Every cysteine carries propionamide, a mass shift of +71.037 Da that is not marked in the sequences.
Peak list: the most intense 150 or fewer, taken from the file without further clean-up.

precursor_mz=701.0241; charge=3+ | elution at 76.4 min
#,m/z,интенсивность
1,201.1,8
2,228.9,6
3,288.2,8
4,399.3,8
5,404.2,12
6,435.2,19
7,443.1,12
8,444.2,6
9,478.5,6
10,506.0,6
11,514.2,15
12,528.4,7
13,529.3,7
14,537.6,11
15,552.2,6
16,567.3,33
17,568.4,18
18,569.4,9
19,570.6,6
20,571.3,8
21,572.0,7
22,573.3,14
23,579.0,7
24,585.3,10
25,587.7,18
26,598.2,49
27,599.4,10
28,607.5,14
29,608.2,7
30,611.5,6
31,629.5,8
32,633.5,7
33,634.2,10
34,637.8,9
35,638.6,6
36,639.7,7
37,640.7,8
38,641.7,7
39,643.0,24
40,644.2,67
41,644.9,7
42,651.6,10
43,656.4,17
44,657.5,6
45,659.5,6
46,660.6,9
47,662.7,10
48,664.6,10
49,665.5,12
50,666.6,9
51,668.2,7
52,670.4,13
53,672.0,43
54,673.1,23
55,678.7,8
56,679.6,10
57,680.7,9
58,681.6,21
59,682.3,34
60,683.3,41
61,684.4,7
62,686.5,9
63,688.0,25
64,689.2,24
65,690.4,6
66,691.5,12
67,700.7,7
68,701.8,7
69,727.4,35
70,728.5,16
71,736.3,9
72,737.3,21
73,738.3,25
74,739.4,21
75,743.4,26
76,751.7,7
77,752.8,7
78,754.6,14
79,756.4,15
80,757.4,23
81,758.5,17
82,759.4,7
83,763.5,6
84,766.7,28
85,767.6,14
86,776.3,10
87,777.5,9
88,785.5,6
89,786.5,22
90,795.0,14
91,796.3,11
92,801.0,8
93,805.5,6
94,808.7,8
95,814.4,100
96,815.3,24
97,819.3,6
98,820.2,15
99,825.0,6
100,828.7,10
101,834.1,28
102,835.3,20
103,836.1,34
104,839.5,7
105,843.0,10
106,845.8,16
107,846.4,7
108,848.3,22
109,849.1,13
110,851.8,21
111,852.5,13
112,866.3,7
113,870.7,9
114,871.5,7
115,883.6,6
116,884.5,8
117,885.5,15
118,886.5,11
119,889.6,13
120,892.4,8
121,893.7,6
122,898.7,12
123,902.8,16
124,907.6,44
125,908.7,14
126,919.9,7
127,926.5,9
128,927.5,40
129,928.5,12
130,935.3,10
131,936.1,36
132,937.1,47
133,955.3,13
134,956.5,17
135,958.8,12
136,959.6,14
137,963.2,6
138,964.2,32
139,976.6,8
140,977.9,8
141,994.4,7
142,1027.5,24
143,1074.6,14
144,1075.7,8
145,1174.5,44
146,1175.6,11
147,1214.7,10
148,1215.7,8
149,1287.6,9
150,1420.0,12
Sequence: DLGIDAATAQAFISEYFLR (very strong, 99%)
Modified residues: none | Formula: C96H145N23O30 | Calculated mass: 2100.0528 Da | Precursor error: -1.1 ppm | Explained intensity: 39% | Cleavages seen: 15 of 18 | Neutral mass: 2100.050 Da | Stretches of unproven order: D1-L2, G3-I4, D5-A6
Marked peaks: 814.4 y6 | 644.2 b13^2 | 598.2 y4 | 937.1 y17^2 | 907.6 b17^2 | 1174.5 b12 | 927.5 y7 | 727.4 y5 | 567.3 b6-18 | 964.2 b18^2 | 834.1 b16^2 | 688.0 b14^2 | 1027.5 b11 | 815.3 y6+i | 757.4 b8 | 851.8 y15^2 | 435.2 y3 | 587.7 b12^2 | 656.4 b7 | 956.5 b10 | 728.5 y5+i | 514.2 b5 or b11^2 | 573.3 y9^2 | 1074.6 y8 | 928.5 y7+i | 1175.6 b12+i | 599.4 y4+i | 585.3 b6 | 1287.6 b13 | 637.8 y10^2 | 201.1 a2 | 1075.7 y8+i | 399.3 b4 | 288.2 y2 | 825.0 b16-18^2 | 657.5 b7+i

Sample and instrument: Sample details: run type: fraction series; organism: Methanosaeta and Candidatus Velamenicoccus archaeovorus (enrichment culture); material: cells; medium: methanogenic medium with limonene as carbon source; extract: 10 000 S pellet (10kS cells); fraction: gel slice 02. The digesting enzyme was trypsin. The spectra come from LTQ Orbitrap Velos, and fragmentation was by CID. Fragment masses are of low resolution, good to about 0.5 m/z.